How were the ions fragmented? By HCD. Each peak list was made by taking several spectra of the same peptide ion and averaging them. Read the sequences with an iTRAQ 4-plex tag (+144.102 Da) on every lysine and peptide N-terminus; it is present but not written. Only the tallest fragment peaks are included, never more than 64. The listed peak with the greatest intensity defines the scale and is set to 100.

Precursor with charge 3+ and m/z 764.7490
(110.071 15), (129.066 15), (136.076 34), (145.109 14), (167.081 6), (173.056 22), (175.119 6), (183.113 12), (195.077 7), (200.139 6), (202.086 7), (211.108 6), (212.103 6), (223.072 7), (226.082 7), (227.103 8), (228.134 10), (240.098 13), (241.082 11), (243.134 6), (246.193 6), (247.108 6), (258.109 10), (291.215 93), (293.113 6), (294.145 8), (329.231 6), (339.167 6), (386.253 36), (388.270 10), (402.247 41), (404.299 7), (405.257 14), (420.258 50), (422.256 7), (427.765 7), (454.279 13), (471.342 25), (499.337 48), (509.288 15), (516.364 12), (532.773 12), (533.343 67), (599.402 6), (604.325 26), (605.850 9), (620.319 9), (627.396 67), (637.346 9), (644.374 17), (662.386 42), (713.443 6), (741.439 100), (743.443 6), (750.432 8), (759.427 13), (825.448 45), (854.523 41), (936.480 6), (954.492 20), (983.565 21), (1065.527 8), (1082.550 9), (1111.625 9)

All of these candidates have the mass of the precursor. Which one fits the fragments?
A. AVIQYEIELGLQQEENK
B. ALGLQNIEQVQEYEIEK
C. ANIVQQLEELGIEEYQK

Candidate B, ALGLQNIEQVQEYEIEK. Matches (b and y ions) = 2 for A, 15 for B and 1 for C.

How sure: high, 99%
What each peak is: 741.439: b6, 291.215: y1, 533.343: y3, 627.396: b5, 420.258: y2, 499.337: b4, 825.448: y5, 662.386: y4, 854.523: b7, 402.247: y2-18, 386.253: b3, 136.076: Imm-Y, 471.342: a4, 983.565: b8, 954.492: y6, 644.374: y4-18, 145.109: intact tag, 240.098: EQ-18 internal, 532.773: y7-18^2+, 258.109: EQ internal, 228.134: NI internal, 1111.625: b9, 1082.550: y7, 1065.527: y7-17, 293.113: EY internal, 200.139: NI-28 internal, 713.443: a6, 243.134: IE internal, 599.402: a5, 936.480: y6-18, 329.231: b2